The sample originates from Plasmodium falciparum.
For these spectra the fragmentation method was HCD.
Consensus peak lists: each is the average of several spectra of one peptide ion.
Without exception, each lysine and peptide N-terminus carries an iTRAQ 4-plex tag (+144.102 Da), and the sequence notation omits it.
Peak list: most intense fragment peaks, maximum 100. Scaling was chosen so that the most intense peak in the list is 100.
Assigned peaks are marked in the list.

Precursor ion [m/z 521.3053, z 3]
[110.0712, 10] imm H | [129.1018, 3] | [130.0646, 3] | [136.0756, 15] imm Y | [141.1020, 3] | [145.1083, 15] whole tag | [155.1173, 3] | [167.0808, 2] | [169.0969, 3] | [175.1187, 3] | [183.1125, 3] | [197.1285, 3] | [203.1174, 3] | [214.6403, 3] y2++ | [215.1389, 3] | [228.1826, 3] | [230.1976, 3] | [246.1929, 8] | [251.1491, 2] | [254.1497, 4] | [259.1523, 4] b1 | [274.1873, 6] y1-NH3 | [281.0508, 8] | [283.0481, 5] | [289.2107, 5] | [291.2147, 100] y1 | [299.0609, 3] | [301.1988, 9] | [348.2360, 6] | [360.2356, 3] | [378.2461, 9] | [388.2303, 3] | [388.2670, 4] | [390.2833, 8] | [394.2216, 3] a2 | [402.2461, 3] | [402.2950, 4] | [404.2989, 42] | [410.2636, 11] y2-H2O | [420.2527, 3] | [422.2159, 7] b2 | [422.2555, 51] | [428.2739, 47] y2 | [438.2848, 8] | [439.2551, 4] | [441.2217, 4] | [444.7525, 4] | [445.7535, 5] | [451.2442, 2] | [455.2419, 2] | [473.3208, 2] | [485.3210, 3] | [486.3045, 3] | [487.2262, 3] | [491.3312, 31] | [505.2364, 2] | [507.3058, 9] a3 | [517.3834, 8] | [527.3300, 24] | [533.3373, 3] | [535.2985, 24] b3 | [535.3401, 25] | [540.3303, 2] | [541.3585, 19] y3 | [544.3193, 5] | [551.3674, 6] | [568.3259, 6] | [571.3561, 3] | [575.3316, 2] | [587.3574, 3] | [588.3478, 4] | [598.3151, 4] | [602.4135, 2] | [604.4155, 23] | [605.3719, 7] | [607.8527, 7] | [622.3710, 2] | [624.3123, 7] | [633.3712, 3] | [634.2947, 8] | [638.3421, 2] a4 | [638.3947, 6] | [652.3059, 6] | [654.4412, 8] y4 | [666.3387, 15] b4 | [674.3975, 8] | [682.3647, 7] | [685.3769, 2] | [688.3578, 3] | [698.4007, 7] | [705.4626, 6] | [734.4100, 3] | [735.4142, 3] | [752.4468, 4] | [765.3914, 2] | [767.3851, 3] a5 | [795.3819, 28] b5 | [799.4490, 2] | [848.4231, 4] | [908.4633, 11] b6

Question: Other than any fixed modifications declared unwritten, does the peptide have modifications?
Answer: No modifications to list.

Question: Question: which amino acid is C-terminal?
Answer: Lysine, i.e. K.

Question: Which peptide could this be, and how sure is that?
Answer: NYIMELLIHK
Assignment confidence: 0.99
Competing matches: none

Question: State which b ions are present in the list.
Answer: b1, b2, b3, b4, b5 and b6.

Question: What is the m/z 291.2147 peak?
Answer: m/z 291.2147 is labelled y1, which refers to the last residue (K), charge 1+.

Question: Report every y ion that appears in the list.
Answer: y1, y2, y3 and y4.